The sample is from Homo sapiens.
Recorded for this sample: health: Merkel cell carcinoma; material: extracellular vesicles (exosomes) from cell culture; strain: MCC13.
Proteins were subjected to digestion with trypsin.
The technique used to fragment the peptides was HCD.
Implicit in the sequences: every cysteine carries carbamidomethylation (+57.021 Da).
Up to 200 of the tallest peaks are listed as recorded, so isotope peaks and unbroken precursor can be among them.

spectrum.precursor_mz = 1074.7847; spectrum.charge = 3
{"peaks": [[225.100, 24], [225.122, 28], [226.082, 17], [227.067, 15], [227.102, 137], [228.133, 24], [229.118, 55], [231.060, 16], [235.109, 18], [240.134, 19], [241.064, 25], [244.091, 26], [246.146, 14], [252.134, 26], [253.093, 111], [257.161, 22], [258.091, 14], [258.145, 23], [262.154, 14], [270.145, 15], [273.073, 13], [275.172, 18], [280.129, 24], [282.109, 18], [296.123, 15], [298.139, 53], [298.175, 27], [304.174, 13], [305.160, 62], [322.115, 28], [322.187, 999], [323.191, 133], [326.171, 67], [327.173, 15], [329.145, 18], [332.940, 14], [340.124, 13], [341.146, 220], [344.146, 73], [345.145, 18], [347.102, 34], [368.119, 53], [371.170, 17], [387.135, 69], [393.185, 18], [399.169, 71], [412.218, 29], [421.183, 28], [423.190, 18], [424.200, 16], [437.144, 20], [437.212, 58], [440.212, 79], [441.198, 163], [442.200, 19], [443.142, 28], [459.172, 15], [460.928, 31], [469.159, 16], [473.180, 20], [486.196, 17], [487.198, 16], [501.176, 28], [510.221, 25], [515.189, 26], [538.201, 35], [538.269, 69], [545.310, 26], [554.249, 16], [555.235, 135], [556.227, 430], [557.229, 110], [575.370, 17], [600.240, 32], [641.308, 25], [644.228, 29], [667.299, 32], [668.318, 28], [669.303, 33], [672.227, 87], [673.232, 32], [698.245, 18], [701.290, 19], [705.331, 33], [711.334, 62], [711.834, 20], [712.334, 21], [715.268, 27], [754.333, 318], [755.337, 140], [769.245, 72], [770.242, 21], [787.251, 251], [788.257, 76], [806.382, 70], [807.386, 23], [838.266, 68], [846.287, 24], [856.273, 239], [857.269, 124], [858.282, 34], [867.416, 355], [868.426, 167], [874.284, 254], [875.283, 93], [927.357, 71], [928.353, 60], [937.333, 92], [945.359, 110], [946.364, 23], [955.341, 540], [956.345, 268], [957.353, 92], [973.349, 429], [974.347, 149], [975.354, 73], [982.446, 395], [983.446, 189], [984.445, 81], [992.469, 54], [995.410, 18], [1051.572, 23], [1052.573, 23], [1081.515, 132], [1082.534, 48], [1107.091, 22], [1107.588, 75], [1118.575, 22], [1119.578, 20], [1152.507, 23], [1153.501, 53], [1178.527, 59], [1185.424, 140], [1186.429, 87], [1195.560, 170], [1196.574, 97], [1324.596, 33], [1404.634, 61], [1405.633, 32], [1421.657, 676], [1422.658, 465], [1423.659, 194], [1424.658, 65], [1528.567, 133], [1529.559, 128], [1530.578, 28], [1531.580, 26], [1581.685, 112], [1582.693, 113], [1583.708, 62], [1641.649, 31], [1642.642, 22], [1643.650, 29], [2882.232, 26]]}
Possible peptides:
1. [Acetyl]-DDFDHDSVPDIDDICPENVDISETDFR (very high, 99%)
Formula: C135H196N34O56S
Precursor error: +2.1 ppm
Backbone bonds with an ion: 19 of 26
Measured neutral mass: 3221.332 Da
Ion assignments:
322.187,y2
437.212,y3
538.269,y4
667.299,y5
754.333,y6
867.416,y7
982.446,y8
1081.515,y9
1195.560,y10
1324.596,y11
1421.657,y12
711.334,y12(2+)
1581.685,y13
273.073,b2
672.227,b5
787.251,b6
874.284,b7
973.349,b8
1185.424,b10
1528.567,b13
1641.649,b14
304.174,y2-H2O
305.160,y2-NH3
1178.527,y10-NH3
1404.634,y12-NH3
769.245,b6-H2O
856.273,b7-H2O
955.341,b8-H2O
644.228,a5
846.287,a7
945.359,a8
225.100,internal DH-CO
226.082,internal EN-H2O
227.102,internal PE
229.118,internal DI
231.060,internal DD
244.091,internal EN
253.093,internal DH
258.091,internal CP
322.115,internal HDS-H2O
326.171,internal PDI
329.145,internal NVD
340.124,internal HDS
341.146,internal PEN
344.146,internal DID
368.119,internal DHD
387.135,internal CPE
440.212,internal PENV
441.198,internal PDID
459.172,internal DIDD
501.176,internal CPEN
515.189,internal DFDH
556.227,internal PDIDD
669.303,internal PDIDDI
323.191,y2+i
327.173,internal PDI+i
442.200,internal PDID+i
557.229,internal PDIDD+i
673.232,b5+i
711.834,y12(2+)+i
712.334,y12(2+)+2i
755.337,y6+i
770.242,b6-H2O+i
788.257,b6+i
857.269,b7-H2O+i
868.426,y7+i
875.283,b7+i
946.364,a8+i
956.345,b8-H2O+i
957.353,b8-H2O+2i
974.347,b8+i
975.354,b8+2i
983.446,y8+i
984.445,y8+2i
1186.429,b10+i
1405.633,y12-NH3+i
1422.658,y12+i
1423.659,y12+2i
1424.658,y12+3i
1529.559,b13+i
1582.693,y13+i
1583.708,y13+2i
1642.642,b14+i
1643.650,b14+2i